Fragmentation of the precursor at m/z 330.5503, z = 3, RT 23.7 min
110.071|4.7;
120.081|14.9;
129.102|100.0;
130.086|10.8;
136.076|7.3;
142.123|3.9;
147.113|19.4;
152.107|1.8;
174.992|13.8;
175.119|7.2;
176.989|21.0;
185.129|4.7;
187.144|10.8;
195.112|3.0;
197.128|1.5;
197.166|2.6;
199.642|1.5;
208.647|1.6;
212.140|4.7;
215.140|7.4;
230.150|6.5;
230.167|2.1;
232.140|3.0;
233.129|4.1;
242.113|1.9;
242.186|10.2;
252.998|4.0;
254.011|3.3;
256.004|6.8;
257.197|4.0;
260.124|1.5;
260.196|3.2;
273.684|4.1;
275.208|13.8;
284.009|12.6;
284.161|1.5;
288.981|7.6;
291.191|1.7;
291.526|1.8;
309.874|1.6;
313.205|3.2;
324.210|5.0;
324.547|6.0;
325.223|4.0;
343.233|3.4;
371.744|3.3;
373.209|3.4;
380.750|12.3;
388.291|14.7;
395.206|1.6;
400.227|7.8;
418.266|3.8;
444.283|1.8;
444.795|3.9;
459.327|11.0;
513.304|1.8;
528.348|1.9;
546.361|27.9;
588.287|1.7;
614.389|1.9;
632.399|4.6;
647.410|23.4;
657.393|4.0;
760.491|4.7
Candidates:
#1 TKLTSALKK 99%
PTMs: none; Share of listed intensity explained: 60%; Source protein: Interferon-induced protein with tetratricopeptide repeats 5 (IFIT5, Q13325); Organism: Homo sapiens; Precursor neutral mass: 988.629 Da; Residues whose order the peaks leave open: none
Annotated peaks: y1-18 (129.102), y5 (546.361), y6 (647.410), y1 (147.113), y3 (388.291), y2 (275.208), y7^2 (380.750), y4 (459.327), y1-17 (130.086), b2 (230.150), parent-18^3 (324.547), y6^2 (324.210), y7 (760.491), b2-18 (212.140), y5^2 (273.684), y2-18 (257.197), b3-18 (325.223), y8^2 (444.795), b3 (343.233), internal-LTSA (373.209), y7-18^2 (371.744), y4^2 (230.167), y5-18 (528.348), internal-TSA-18 (242.113), b5-18 (513.304), b4 (444.283), internal-TSA (260.124)

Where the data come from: Organism of origin: Homo sapiens. Proteolysis was carried out with trypsin. MS2 fragmentation method: HCD.